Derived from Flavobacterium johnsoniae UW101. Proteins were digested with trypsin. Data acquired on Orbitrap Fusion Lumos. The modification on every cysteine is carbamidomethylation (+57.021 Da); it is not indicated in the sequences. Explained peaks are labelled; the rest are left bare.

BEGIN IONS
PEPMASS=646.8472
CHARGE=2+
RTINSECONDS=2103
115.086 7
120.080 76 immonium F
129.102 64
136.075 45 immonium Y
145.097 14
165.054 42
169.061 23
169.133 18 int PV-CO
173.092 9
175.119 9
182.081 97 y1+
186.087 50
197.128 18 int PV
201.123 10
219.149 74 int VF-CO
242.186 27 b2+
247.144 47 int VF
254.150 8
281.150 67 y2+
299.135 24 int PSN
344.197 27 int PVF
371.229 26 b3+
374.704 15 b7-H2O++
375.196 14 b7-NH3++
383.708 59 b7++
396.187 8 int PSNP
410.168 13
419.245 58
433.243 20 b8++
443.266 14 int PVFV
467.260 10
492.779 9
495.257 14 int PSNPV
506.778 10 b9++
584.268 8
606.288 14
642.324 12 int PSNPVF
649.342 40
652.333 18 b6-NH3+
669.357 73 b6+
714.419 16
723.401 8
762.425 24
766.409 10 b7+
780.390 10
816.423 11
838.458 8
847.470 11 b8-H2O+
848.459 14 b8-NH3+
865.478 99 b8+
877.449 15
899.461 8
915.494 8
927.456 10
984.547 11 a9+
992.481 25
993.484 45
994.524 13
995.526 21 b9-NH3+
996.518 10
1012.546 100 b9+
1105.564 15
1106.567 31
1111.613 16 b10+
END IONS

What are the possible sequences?
LKEPSNPVFVY [firm, 98%]

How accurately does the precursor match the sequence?
The deviation from the calculated m/z of 646.8479 is -1.1 ppm.

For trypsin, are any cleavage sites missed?
The count is 1, after K2.

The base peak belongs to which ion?
m/z 1012.546 is due to b9+, that is, the first 9 residues (LKEPSNPVF), charge 1+.

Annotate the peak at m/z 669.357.
The signal at m/z 669.357 is annotated b6+: the first 6 residues (LKEPSN), charge 1+.